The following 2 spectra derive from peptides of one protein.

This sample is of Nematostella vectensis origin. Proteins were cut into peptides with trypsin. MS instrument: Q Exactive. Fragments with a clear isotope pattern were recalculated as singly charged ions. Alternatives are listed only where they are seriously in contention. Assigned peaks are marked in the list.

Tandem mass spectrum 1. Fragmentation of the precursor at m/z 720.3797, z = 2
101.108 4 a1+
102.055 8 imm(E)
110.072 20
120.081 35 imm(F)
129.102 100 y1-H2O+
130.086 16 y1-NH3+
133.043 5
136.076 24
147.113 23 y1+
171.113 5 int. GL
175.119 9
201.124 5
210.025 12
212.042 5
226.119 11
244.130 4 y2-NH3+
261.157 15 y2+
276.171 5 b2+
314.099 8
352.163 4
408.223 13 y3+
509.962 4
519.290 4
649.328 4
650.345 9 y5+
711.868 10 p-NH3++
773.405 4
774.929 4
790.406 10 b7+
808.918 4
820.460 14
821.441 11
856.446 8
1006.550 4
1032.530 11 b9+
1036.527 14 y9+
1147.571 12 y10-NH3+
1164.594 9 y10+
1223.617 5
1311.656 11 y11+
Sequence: KFQTGLDLEFNK
Confidence in the match: firm, 99%
Not ruled out: -

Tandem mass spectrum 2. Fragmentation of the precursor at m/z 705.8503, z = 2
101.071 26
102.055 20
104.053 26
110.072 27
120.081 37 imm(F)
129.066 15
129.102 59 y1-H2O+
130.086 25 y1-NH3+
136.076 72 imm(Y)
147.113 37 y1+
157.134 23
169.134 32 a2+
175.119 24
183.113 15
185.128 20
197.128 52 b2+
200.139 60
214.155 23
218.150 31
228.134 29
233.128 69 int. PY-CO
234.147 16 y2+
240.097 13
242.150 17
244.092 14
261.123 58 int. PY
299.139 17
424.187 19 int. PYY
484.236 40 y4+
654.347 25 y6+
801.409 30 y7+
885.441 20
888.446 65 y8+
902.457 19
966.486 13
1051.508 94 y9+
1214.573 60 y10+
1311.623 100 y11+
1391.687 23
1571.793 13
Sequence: VPYYSFGLSYSK
Confidence in the match: firm, 99%
Not ruled out: -

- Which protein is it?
  Vitellogenin (NEMVEDRAFT_v1g205229, A7S177).

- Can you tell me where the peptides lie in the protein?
  VPYYSFGLSYSK (702-713), KFQTGLDLEFNK (723-734).

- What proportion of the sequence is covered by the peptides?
  24 of 1488 amino acid residues (2%).